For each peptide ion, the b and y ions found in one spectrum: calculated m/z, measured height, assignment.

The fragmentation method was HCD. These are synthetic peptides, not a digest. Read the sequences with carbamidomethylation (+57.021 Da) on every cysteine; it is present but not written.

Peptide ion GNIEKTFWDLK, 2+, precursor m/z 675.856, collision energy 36
	ion at 147.113, 69.8 = y1
	ion at 172.072, 100.0 = b2
	ion at 260.197, 94.0 = y2
	ion at 285.156, 33.5 = b3
	ion at 375.224, 27.8 = y3
	ion at 405.213, 1.2 = y6++
	ion at 414.198, 12.5 = b4
	ion at 469.261, 2.9 = y7++
	ion at 542.293, 3.8 = b5
	ion at 561.303, 33.0 = y4
	ion at 590.324, 1.4 = y9++
	ion at 643.341, 14.7 = b6
	ion at 708.372, 24.9 = y5
	ion at 790.409, 6.5 = b7
	ion at 809.419, 46.8 = y6
	ion at 937.514, 34.5 = y7
	ion at 976.489, 1.9 = b8
	ion at 1066.557, 28.6 = y8
	ion at 1091.516, 9.3 = b9
	ion at 1179.641, 5.2 = y9

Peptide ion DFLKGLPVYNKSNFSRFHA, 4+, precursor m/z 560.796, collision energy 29
	ion at 227.114, 1.2 = y2
	ion at 263.103, 7.1 = b2
	ion at 337.697, 0.6 = b6++
	ion at 376.187, 1.8 = b3
	ion at 386.224, 8.1 = b7++
	ion at 403.204, 1.0 = y10+++
	ion at 457.558, 5.7 = y11+++
	ion at 483.233, 3.6 = y8++
	ion at 504.282, 1.2 = b4
	ion at 522.932, 15.2 = y13+++
	ion at 541.956, 1.0 = b14+++
	ion at 547.281, 7.2 = y9++
	ion at 561.303, 100.0 = b5
	ion at 579.634, 3.0 = y15+++
	ion at 604.302, 12.7 = y10++
	ion at 617.315, 2.0 = y5
	ion at 622.332, 9.6 = y16+++
	ion at 623.000, 5.2 = b16+++
	ion at 660.027, 5.8 = y17+++
	ion at 674.387, 17.5 = b6
	ion at 685.834, 28.7 = y11++
	ion at 709.050, 1.0 = y18+++
	ion at 717.709, 1.8 = b18+++
	ion at 735.368, 6.2 = y12++
	ion at 764.384, 1.2 = y6
	ion at 783.894, 9.5 = y13++
	ion at 868.947, 3.4 = y15++
	ion at 870.508, 6.2 = b8
	ion at 878.427, 0.9 = y7
	ion at 965.459, 2.4 = y8

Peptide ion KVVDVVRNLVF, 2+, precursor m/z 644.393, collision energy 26
	ion at 166.086, 10.0 = y1
	ion at 228.171, 10.6 = b2
	ion at 265.155, 7.2 = y2
	ion at 327.239, 6.9 = b3
	ion at 442.266, 10.5 = b4
	ion at 455.777, 3.6 = b8++
	ion at 492.282, 0.7 = y4
	ion at 512.319, 49.4 = b9++
	ion at 541.334, 5.9 = b5
	ion at 561.853, 100.0 = b10++
	ion at 640.403, 4.5 = b6
	ion at 648.383, 8.2 = y5
	ion at 747.451, 11.9 = y6
	ion at 846.520, 14.8 = y7
	ion at 910.547, 1.6 = b8
	ion at 961.547, 22.9 = y8
	ion at 1023.631, 10.0 = b9
	ion at 1060.615, 55.1 = y9
	ion at 1122.699, 3.4 = b10
	ion at 1159.683, 21.0 = y10

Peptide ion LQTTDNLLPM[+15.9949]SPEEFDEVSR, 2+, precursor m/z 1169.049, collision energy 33
	ion at 175.119, 5.9 = y1
	ion at 242.150, 19.7 = b2
	ion at 262.151, 10.9 = y2
	ion at 343.198, 7.0 = b3
	ion at 361.219, 9.3 = y3
	ion at 490.262, 32.4 = y4
	ion at 559.272, 6.3 = b5
	ion at 605.289, 9.3 = y5
	ion at 673.315, 11.3 = b6
	ion at 719.811, 9.0 = y12++
	ion at 752.357, 21.2 = y6
	ion at 786.399, 27.0 = b7
	ion at 881.400, 10.4 = y7
	ion at 899.483, 7.9 = b8
	ion at 1010.443, 1.4 = y8
	ion at 1107.495, 28.6 = y9
	ion at 1194.527, 19.7 = y10
	ion at 1341.563, 2.8 = y11
	ion at 1438.615, 100.0 = y12
	ion at 1551.700, 10.6 = y13

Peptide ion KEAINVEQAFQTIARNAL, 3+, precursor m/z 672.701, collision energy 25
	ion at 132.102, 36.8 = y1
	ion at 203.139, 8.0 = y2
	ion at 379.730, 6.2 = y7++
	ion at 392.714, 11.7 = b7++
	ion at 442.266, 17.8 = b4
	ion at 443.759, 6.7 = y8++
	ion at 456.743, 16.9 = b8++
	ion at 473.283, 28.6 = y4
	ion at 492.261, 32.5 = b9++
	ion at 517.293, 12.1 = y9++
	ion at 544.320, 90.7 = y5
	ion at 556.309, 11.9 = b5
	ion at 565.796, 19.9 = b10++
	ion at 629.825, 19.9 = b11++
	ion at 655.377, 29.5 = b6
	ion at 657.404, 53.2 = y6
	ion at 680.349, 52.6 = b12++
	ion at 758.452, 100.0 = y7
	ion at 772.409, 6.7 = b14++
	ion at 784.420, 20.8 = b7
	ion at 850.460, 32.0 = b15++
	ion at 886.510, 52.5 = y8
	ion at 907.481, 31.4 = b16++
	ion at 912.479, 20.1 = b8
	ion at 943.000, 39.7 = b17++
	ion at 983.516, 67.8 = b9
	ion at 1033.579, 16.1 = y9
	ion at 1130.584, 10.2 = b10

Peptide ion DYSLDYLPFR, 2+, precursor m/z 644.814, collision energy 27
	ion at 175.119, 4.3 = y1
	ion at 279.098, 42.6 = b2
	ion at 322.187, 2.2 = y2
	ion at 366.130, 27.8 = b3
	ion at 419.240, 66.6 = y3
	ion at 479.214, 5.9 = b4
	ion at 532.324, 27.3 = y4
	ion at 587.301, 0.7 = y9++
	ion at 594.241, 6.5 = b5
	ion at 695.388, 48.9 = y5
	ion at 757.304, 5.0 = b6
	ion at 810.414, 100.0 = y6
	ion at 870.388, 3.1 = b7
	ion at 923.499, 41.6 = y7
	ion at 1010.531, 96.9 = y8

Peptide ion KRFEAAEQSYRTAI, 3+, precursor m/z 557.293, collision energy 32
	ion at 132.102, 22.9 = y1
	ion at 203.139, 6.8 = y2
	ion at 281.161, 3.5 = b4++
	ion at 285.203, 3.0 = b2
	ion at 316.679, 15.9 = b5++
	ion at 352.198, 23.5 = b6++
	ion at 416.719, 26.2 = b7++
	ion at 460.288, 11.5 = y4
	ion at 480.749, 17.7 = b8++
	ion at 484.246, 6.1 = y8++
	ion at 524.265, 5.0 = b9++
	ion at 561.314, 16.5 = b4
	ion at 623.351, 40.9 = y5
	ion at 632.352, 30.0 = b5
	ion at 683.847, 8.2 = b11++
	ion at 703.389, 40.0 = b6
	ion at 710.383, 100.0 = y6
	ion at 734.371, 9.4 = b12++
	ion at 769.889, 23.1 = b13++
	ion at 832.431, 35.4 = b7
	ion at 838.442, 47.6 = y7
	ion at 967.484, 16.7 = y8
	ion at 1038.521, 2.9 = y9

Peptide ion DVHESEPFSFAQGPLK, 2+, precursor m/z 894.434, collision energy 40
	ion at 147.113, 22.0 = y1
	ion at 215.103, 1.1 = b2
	ion at 260.197, 10.2 = y2
	ion at 352.162, 100.0 = b3
	ion at 357.250, 29.2 = y3
	ion at 414.271, 62.0 = y4
	ion at 481.204, 38.8 = b4
	ion at 542.330, 13.4 = y5
	ion at 568.236, 13.4 = b5
	ion at 613.367, 21.0 = y6
	ion at 697.279, 14.2 = b6
	ion at 760.435, 8.5 = y7
	ion at 787.386, 1.8 = y14++
	ion at 794.332, 1.6 = b7
	ion at 847.467, 9.8 = y8
	ion at 941.400, 2.4 = b8
	ion at 994.536, 3.2 = y9
	ion at 1028.432, 2.7 = b9
	ion at 1091.588, 21.6 = y10
	ion at 1220.631, 1.9 = y11
	ion at 1307.663, 4.3 = y12
	ion at 1436.706, 1.8 = y13

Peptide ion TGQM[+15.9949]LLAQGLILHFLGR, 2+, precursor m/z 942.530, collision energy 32
	ion at 175.119, 42.6 = y1
	ion at 232.140, 31.2 = y2
	ion at 287.135, 55.0 = b3
	ion at 345.224, 38.6 = y3
	ion at 434.170, 57.9 = b4
	ion at 492.293, 53.0 = y4
	ion at 547.254, 42.5 = b5
	ion at 629.352, 63.9 = y5
	ion at 742.436, 61.9 = y6
	ion at 855.520, 41.5 = y7
	ion at 1025.625, 66.0 = y9
	ion at 1153.684, 80.2 = y10
	ion at 1224.721, 100.0 = y11
	ion at 1337.805, 31.5 = y12

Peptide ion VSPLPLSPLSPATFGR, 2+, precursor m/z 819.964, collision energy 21
	ion at 187.108, 1.1 = b2
	ion at 232.140, 1.3 = y2
	ion at 284.160, 4.1 = b3
	ion at 397.245, 27.5 = b4
	ion at 480.257, 0.3 = y4
	ion at 494.297, 1.6 = b5
	ion at 516.777, 0.3 = y10++
	ion at 607.381, 7.1 = b6
	ion at 621.846, 62.2 = y12++
	ion at 648.346, 4.8 = y6
	ion at 678.388, 1.0 = y13++
	ion at 694.413, 14.5 = b7
	ion at 726.914, 100.0 = y14++
	ion at 735.378, 2.7 = y7
	ion at 770.430, 10.1 = y15++
	ion at 848.462, 0.3 = y8
	ion at 904.550, 1.6 = b9
	ion at 945.515, 29.9 = y9
	ion at 991.582, 2.6 = b10
	ion at 1032.547, 11.7 = y10
	ion at 1145.631, 2.1 = y11
	ion at 1159.672, 0.2 = b12
	ion at 1242.684, 51.9 = y12
	ion at 1260.720, 0.6 = b13
	ion at 1355.768, 1.1 = y13
	ion at 1407.788, 0.3 = b14
	ion at 1452.821, 0.7 = y14